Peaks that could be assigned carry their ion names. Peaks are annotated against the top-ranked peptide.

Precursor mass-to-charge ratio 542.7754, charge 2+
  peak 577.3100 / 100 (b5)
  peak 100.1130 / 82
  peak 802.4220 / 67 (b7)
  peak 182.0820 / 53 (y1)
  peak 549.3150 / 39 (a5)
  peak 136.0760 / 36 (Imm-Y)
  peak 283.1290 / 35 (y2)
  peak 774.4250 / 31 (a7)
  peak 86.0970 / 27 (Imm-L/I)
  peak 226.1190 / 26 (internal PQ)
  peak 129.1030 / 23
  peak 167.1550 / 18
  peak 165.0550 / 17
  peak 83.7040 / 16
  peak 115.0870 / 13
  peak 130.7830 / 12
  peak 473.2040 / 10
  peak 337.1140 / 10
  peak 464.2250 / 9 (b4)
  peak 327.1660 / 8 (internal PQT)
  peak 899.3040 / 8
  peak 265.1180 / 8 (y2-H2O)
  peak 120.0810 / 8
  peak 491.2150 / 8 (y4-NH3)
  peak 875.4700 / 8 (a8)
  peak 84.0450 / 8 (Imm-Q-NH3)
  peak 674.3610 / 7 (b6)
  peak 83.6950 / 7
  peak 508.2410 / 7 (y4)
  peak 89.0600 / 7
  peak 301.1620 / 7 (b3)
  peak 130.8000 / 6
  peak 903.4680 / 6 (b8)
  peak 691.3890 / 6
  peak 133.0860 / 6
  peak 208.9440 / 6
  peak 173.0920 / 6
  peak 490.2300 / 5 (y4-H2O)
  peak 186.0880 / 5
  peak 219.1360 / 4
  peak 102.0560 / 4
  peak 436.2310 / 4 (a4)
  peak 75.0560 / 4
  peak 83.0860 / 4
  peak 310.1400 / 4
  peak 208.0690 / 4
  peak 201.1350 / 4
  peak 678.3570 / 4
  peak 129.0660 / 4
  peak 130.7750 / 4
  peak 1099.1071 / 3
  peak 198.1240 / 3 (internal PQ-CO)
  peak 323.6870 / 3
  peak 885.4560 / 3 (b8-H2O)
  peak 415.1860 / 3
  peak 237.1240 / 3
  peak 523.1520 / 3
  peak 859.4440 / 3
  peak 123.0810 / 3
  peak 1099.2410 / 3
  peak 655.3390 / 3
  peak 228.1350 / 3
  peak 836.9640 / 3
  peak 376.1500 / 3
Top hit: SGRYLPQTY (confidence 0.99)
Calculated monoisotopic mass: 1083.5349 Da; Precursor mass error: +1.2 ppm; Intensity explained: 60%; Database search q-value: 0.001; Taxon: Homo sapiens; Order taken from the database: S1-R3

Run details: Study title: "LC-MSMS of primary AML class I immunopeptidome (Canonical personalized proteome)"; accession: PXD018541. Sample: Homo sapiens. Recorded for this sample: material: leukemic blasts; clinical group: acute myeloid leukemia; extract: MHC class I peptides. Data were acquired on peptides that had not been treated with a protease. Instrument | Q Exactive HF.